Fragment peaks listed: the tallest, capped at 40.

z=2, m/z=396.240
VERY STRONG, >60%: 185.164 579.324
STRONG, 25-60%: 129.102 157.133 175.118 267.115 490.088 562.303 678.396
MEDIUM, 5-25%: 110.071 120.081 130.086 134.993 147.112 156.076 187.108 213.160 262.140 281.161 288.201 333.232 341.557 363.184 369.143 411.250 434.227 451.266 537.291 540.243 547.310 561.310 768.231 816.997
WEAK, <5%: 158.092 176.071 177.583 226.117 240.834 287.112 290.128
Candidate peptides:
1. LVQYLR (almost certain)
Chemical formula: C37H62N10O9 | Calculated mass: 790.4701 Da | Observed mass: 790.465 Da | Order not shown by the fragments: none
Identified fragments: 175.118 = y1 +R; 288.201 = y2 +L; 451.266 = y3 +Y; 579.324 = y4 +Q; 678.396 = y5 +V; 213.160 = b2 +LV; 158.092 = y1-NH3; 561.310 = y4-H2O; 562.303 = y4-NH3; 185.164 = a2

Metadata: The sample was sourced from Homo sapiens. enzyme=trypsin. Fragmentation | HCD.